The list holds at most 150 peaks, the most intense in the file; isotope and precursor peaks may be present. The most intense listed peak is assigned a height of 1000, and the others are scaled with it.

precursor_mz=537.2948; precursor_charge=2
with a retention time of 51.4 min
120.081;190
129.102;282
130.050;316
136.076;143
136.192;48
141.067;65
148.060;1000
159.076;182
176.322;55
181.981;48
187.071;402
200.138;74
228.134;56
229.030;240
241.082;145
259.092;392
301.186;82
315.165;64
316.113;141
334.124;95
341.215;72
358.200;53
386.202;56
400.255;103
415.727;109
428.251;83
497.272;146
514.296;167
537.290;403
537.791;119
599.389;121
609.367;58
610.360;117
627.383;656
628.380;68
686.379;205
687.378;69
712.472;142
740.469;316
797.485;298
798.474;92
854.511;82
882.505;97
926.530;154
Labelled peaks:
- y1-H2O, 130.050
- y1, 148.060
- internal-GE-CO, 159.076
- internal-GE, 187.071
- b2, 200.138
- internal-NL, 228.134
- y2-H2O, 259.092
- b3, 301.186
- internal-TVN, 315.165
- y3-H2O, 316.113
- y3, 334.124
- internal-NLL, 341.215
- internal-ATVN, 386.202
- b4, 400.255
- internal-TVNL, 428.251
- b5-NH3, 497.272
- b5, 514.296
- a6, 599.389
- b6-H2O, 609.367
- b6-NH3, 610.360
- b6, 627.383
- a7, 712.472
- b7, 740.469
- b8, 797.485
- b9, 926.530
Top candidate: KATVNLLGEE
Est. probability: 99%
Modified residues: none | Theoretical neutral mass: 1072.5764 Da | Error: -1.3 ppm | Cleavages seen: 8 of 9 | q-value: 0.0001 | From protein: Receptor expression-enhancing protein 5 (REEP5, Q00765)

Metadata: Species sampled: Homo sapiens. Experimental condition: material: frontal cortex; clinical group: Alzheimer's disease. Proteolysis: Lys-N. Acquisition: HCD on Orbitrap Eclipse.